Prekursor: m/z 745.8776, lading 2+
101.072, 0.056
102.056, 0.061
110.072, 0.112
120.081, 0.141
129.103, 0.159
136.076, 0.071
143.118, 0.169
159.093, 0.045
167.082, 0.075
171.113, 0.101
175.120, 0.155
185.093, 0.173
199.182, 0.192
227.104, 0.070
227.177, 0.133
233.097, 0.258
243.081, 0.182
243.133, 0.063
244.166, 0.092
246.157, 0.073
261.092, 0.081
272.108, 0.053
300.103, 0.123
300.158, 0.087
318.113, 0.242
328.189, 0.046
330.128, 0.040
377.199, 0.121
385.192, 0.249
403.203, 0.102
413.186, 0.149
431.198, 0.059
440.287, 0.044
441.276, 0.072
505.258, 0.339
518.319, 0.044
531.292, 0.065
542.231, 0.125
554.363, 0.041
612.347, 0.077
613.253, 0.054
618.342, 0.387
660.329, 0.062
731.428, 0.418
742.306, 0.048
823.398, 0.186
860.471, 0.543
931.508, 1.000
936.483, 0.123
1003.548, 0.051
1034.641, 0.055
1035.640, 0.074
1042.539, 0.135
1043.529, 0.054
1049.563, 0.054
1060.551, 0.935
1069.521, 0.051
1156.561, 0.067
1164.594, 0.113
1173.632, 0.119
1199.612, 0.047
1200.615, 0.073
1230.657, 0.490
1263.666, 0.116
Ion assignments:
y1 +R: 175.12
y2 +A: 246.16
y3 +M: 377.20
y4 +Q: 505.26
y5 +I: 618.34
y6 +L: 731.43
y7 +E: 860.47
y8 +A: 931.51
y9 +E: 1060.55
y10 +L: 1173.63
y11 +G: 1230.66
b2 +EM: 261.09
b3 +G: 318.11
b4 +L: 431.20
y9-H2O: 1042.54
y9-NH3: 1043.53
b2-H2O: 243.08
b3-H2O: 300.10
b4-H2O: 413.19
b5-H2O: 542.23
b7-H2O: 742.31
a1: 102.06
a2: 233.10
a4: 403.20
int(GL-CO): 143.12
int(GL): 171.11
int(GLE): 300.16
imm Q: 101.07
Candidate peptides: {"EMGLEAELIQMAR": "99%"}
Formula: C62H107N17O21S2; Backbone bonds with an ion: 11 of 12; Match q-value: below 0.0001; Species: Methanococcus maripaludis; Residues whose order the peaks leave open: E1-M2
Likely interfering peptide: LIVDLIYEGGLER/2 at m/z 745.42, with b2 227.18, b4 441.28, y5 531.29, y7 823.40, y8 936.48, y9 1049.56, y10 1164.59, y11 1263.67

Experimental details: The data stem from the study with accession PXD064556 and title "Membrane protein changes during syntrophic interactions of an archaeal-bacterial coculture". Organisms in this study: Nitratidesulfovibrio vulgaris str. Hildenborough and Methanococcus maripaludis S2. Recorded for this sample: material: whole cells; medium: CCMA medium, anaerobic, 37 °C; time: stationary phase. Digestion of the proteins employed trypsin. Instrument: Orbitrap Exploris 480, HCD.